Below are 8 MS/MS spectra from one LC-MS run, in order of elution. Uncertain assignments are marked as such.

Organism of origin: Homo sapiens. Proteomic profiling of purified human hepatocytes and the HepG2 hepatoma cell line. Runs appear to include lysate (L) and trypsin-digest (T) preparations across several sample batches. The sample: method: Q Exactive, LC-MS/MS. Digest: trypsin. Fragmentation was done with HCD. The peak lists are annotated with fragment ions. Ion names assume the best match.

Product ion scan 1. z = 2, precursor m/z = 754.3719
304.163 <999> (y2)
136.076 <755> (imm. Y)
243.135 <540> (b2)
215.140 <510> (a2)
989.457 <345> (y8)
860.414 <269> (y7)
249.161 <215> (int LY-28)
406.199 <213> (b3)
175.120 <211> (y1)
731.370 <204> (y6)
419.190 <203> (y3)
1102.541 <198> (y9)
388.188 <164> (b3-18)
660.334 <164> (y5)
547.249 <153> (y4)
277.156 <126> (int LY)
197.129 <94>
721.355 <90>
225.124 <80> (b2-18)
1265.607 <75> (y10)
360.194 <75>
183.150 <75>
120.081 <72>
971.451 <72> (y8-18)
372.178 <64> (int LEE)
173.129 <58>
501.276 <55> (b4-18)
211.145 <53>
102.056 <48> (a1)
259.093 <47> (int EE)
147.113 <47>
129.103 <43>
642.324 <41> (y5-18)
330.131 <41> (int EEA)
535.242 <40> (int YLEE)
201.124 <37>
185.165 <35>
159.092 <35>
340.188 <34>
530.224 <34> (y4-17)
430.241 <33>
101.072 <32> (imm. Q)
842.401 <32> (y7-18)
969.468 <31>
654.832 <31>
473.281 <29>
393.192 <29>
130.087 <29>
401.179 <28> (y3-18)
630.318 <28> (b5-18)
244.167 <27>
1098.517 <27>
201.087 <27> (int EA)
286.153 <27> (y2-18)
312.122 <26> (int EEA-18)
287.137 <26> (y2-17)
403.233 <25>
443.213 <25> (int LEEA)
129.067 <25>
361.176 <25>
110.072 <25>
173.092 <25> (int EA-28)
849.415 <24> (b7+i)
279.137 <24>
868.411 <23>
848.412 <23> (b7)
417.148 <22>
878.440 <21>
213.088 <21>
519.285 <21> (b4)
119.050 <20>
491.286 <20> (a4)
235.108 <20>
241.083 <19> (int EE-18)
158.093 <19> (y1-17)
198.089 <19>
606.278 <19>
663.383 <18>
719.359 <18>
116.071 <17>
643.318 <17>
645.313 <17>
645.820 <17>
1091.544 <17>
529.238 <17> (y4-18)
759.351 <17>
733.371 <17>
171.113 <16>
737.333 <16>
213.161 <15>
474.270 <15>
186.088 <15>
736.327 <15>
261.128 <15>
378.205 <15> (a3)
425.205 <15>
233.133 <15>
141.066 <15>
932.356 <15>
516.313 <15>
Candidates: {"ELYLEEALQN[Deamidated]ER": "99%"}
Chemical formula: C65H102N16O25 | Monoisotopic mass: 1506.7202 Da | Precursor mass error: +6.0 ppm | Share of listed intensity explained: 80% | Taxon: Homo sapiens | Observed mass: 1506.729 Da | Residues whose order the peaks leave open: E1-L2

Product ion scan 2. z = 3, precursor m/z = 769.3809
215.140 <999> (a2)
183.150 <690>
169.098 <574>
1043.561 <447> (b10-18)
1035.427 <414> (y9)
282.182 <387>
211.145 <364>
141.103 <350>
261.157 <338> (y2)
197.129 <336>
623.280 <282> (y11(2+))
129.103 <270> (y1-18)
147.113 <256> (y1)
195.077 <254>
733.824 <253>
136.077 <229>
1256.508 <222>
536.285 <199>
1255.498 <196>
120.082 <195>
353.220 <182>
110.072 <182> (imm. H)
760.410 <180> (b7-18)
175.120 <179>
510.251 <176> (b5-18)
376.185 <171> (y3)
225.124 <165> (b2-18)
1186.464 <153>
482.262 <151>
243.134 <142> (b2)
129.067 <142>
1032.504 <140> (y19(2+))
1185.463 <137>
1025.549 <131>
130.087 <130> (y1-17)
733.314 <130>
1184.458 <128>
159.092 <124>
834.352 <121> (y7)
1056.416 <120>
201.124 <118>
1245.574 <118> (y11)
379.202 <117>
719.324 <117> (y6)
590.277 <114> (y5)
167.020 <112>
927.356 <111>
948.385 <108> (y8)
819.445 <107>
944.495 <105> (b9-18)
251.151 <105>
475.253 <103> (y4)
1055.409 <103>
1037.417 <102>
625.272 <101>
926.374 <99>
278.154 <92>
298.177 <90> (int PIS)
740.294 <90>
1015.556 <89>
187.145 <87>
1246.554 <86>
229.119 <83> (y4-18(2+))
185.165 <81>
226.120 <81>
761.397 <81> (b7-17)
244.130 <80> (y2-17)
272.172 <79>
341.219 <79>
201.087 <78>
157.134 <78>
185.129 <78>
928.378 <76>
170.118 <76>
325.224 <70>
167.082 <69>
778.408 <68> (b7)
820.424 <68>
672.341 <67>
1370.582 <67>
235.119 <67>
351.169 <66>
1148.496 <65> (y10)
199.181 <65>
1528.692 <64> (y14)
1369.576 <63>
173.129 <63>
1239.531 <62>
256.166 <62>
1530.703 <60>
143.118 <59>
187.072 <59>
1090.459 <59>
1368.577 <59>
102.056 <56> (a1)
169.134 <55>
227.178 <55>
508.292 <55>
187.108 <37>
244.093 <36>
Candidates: {"EIGN[Deamidated]LLHPSVPISNDEDVDNK": "99%"}
Chemical formula: C98H156N26O38 | Monoisotopic mass: 2305.1074 Da | Precursor mass error: +5.8 ppm | Share of listed intensity explained: 38% | Taxon: Homo sapiens | Observed mass: 2305.121 Da | Residues whose order the peaks leave open: E1-I2, G3-H7, P8-V10

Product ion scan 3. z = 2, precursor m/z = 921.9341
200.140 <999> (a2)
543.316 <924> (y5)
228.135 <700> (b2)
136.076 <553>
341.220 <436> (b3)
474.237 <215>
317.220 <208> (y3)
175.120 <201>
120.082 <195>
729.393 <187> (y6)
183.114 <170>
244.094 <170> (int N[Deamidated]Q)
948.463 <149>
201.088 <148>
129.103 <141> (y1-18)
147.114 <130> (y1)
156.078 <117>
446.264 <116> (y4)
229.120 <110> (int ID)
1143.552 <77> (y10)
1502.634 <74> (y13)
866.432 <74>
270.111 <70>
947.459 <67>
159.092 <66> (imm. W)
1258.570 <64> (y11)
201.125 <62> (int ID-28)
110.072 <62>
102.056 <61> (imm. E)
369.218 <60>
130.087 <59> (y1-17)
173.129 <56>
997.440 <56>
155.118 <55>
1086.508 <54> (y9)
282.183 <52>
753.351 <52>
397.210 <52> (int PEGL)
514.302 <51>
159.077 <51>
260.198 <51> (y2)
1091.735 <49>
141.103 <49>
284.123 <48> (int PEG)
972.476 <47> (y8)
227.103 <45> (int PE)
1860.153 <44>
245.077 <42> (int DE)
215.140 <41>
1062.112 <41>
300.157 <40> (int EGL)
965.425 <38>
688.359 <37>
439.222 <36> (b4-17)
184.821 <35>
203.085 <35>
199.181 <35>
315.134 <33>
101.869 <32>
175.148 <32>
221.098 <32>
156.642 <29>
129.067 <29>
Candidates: {"NLIDEDGNN[Deamidated]QWPEGLK": "50%", "NLIDEDGNNQ[Deamidated]WPEGLK": "45%"}
Taxon: Homo sapiens | Observed mass: 1841.854 Da

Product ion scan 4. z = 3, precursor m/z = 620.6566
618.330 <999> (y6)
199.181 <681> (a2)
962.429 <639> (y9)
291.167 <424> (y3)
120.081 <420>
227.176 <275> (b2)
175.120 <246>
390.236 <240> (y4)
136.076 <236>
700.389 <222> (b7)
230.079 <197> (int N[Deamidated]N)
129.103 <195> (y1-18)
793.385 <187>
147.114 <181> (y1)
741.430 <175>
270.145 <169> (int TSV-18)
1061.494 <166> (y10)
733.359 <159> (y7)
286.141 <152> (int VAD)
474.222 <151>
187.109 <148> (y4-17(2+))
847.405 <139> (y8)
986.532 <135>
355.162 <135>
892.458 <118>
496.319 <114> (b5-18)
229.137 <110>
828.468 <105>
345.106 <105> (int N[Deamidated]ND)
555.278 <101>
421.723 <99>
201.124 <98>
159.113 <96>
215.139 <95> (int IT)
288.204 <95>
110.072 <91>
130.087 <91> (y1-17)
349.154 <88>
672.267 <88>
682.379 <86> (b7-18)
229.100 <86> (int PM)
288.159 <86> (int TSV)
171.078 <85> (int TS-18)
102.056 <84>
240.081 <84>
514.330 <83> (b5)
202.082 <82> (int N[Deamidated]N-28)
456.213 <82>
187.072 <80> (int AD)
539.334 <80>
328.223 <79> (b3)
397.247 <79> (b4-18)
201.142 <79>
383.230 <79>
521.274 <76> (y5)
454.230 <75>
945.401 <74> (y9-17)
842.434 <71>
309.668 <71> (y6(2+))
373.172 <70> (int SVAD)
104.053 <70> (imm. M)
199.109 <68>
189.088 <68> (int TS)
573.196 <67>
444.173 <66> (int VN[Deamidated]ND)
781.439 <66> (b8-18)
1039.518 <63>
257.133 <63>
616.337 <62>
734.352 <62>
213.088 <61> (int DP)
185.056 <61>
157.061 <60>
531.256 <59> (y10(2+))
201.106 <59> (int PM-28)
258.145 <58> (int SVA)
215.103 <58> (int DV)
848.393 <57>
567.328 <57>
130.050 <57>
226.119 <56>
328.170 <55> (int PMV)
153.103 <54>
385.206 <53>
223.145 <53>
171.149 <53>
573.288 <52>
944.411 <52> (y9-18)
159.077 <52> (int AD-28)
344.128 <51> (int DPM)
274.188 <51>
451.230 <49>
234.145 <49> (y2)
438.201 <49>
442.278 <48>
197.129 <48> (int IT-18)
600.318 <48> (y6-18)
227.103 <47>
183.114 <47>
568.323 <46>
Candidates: {"LITSVADVVN[Deamidated]NDPMVGSK": "80%", "LITSVADVVNN[Deamidated]DPMVGSK": "15%"}
Taxon: Homo sapiens | Observed mass: 1858.948 Da

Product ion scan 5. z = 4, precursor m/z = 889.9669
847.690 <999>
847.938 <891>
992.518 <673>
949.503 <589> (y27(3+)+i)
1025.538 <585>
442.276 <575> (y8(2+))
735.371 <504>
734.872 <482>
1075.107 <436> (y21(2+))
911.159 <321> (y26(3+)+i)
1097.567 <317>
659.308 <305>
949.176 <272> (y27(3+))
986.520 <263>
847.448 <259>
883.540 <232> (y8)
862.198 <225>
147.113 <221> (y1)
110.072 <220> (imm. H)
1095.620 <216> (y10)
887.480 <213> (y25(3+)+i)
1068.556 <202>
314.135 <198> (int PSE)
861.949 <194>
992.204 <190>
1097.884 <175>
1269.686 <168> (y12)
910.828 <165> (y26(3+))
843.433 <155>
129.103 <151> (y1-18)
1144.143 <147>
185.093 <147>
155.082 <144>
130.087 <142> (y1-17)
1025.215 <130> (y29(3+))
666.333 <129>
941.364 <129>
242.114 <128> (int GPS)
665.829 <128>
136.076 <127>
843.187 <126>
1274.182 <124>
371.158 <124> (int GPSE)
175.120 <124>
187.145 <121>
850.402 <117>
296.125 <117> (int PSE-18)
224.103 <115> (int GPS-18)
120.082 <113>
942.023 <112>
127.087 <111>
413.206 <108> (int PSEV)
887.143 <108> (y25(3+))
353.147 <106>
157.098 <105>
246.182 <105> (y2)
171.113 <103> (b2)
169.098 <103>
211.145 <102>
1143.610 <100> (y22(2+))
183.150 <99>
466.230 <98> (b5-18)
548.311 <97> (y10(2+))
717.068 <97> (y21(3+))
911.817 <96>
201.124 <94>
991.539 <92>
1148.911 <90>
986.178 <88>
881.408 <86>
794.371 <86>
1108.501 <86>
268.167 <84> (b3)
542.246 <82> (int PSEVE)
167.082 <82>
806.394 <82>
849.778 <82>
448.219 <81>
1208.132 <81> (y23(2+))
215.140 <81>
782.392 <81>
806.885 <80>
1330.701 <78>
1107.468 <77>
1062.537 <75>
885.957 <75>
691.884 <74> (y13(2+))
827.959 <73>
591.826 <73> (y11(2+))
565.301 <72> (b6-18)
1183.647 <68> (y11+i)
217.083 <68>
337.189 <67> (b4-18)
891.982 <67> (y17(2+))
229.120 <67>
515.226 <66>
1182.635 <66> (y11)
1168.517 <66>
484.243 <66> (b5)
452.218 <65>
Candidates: {"IGPSEVEN[Deamidated]ALMEHPAVVETAVISSPDPVRGEVVK": "90%", "IGPSEVENALMEHPAVVETAVISSPDPVRGEVVK at M+1": "10%"}
Chemical formula: C155H254N40O53S | Monoisotopic mass: 3555.8131 Da | Precursor mass error: +7.1 ppm | Share of listed intensity explained: 37% | Taxon: Homo sapiens | Observed mass: 3555.838 Da | Residues whose order the peaks leave open: I1-G2, S4-E5, V6-E7, L10-M11, P14-V17, E18-V21, P25-D26, P27-V32

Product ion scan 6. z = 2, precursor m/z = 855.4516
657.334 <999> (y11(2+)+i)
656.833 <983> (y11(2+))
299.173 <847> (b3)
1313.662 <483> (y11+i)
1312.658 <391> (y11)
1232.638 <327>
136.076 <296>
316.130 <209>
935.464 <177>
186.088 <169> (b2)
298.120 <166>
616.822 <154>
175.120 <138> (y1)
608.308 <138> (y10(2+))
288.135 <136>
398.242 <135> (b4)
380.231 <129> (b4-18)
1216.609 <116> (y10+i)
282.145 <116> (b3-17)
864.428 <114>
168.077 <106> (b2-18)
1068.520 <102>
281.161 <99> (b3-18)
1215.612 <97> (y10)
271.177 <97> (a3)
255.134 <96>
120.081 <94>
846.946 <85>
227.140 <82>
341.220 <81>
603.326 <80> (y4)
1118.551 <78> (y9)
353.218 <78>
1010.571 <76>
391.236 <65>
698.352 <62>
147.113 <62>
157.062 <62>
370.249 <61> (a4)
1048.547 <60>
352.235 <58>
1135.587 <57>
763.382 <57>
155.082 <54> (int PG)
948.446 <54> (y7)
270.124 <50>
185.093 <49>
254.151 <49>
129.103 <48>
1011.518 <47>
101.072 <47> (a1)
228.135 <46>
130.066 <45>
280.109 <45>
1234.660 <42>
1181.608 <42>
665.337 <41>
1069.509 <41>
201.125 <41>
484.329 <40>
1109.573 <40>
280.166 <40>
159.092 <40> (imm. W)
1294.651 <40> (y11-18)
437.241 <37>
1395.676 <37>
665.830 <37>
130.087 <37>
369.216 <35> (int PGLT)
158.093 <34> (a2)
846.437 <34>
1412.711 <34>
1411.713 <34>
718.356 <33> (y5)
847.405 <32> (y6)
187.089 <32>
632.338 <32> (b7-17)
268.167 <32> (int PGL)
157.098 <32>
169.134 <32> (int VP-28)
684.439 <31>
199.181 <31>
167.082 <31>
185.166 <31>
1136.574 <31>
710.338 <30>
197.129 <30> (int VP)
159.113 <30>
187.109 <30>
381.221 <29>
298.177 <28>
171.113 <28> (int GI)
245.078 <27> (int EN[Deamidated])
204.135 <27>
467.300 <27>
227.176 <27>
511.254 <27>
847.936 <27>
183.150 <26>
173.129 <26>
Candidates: {"QGIVPPGLTEN[Deamidated]ELWR": "99%"}
Chemical formula: C77H120N20O24 | Monoisotopic mass: 1708.8784 Da | Precursor mass error: +6.0 ppm | Share of listed intensity explained: 58% | Taxon: Homo sapiens | Observed mass: 1708.889 Da | Residues whose order the peaks leave open: Q1-G2, G7-L8, E12-W14

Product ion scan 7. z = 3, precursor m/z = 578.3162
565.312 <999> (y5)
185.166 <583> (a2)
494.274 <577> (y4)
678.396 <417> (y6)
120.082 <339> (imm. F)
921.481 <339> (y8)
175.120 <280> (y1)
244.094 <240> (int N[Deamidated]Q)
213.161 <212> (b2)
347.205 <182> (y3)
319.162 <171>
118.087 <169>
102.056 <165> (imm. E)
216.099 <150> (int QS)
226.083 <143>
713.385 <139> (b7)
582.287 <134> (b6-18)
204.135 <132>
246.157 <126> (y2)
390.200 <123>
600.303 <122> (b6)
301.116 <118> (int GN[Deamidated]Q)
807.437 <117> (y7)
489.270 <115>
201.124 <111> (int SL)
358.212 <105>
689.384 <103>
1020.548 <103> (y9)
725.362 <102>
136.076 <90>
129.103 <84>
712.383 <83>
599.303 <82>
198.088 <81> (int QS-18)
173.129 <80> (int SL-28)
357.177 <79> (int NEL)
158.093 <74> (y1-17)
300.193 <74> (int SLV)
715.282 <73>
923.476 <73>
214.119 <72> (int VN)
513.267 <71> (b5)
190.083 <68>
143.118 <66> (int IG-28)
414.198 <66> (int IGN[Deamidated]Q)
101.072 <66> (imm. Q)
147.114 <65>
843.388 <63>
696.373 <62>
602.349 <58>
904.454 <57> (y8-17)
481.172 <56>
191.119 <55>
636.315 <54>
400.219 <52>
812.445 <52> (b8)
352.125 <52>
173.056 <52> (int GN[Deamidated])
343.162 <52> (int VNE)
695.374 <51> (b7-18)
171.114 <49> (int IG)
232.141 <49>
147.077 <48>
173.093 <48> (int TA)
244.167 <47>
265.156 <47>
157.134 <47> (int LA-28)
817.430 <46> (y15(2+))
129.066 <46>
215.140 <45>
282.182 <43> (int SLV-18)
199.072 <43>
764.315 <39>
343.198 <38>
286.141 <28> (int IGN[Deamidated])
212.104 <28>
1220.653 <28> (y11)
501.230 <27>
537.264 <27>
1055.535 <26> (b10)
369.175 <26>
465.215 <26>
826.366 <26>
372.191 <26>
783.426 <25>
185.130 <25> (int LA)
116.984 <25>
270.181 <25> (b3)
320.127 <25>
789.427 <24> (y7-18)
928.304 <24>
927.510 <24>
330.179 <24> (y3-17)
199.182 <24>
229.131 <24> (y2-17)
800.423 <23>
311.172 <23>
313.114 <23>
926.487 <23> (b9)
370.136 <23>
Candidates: {"VIGN[Deamidated]QSLVNELAFTAR": "65%", "VIGNQ[Deamidated]SLVNELAFTAR": "35%"}
Taxon: Homo sapiens | Observed mass: 1731.927 Da

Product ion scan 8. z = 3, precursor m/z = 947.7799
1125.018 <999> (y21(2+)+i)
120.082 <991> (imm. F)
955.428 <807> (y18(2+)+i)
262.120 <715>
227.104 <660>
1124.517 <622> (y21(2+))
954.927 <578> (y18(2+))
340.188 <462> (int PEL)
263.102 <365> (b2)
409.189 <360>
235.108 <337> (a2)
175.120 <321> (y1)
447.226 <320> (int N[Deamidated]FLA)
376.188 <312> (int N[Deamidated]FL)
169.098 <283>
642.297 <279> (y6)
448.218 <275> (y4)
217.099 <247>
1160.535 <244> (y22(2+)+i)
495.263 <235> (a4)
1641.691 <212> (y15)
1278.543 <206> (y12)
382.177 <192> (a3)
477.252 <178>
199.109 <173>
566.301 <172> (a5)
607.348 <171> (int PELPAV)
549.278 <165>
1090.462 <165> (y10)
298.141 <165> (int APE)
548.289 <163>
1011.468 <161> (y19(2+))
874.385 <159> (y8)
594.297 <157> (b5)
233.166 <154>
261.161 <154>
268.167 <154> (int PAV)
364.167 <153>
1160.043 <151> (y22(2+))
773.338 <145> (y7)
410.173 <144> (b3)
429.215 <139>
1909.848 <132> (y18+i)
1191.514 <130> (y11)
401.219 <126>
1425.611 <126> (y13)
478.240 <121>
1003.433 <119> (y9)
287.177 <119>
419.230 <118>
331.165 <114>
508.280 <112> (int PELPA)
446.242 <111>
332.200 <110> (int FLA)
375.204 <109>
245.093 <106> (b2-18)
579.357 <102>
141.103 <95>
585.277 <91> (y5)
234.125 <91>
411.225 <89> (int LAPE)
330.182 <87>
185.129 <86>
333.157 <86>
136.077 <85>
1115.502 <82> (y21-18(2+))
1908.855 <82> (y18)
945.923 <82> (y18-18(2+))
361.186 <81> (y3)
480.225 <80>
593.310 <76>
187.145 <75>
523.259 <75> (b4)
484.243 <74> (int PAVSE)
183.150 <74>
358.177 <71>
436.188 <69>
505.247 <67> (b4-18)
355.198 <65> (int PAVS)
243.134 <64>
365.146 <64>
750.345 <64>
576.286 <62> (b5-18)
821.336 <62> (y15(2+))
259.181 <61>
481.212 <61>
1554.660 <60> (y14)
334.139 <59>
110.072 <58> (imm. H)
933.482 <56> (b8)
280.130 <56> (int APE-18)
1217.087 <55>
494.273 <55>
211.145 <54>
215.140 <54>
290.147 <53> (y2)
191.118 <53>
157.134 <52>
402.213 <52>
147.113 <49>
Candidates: {"FN[Deamidated]FLAPELPAVSEFSTSETMGHSADR": "99%"}
Chemical formula: C125H185N31O43S | Monoisotopic mass: 2840.2963 Da | Precursor mass error: +7.6 ppm | Share of listed intensity explained: 65% | Taxon: Homo sapiens | Observed mass: 2840.318 Da | Residues whose order the peaks leave open: F1-N2, P6-E7, P9-V11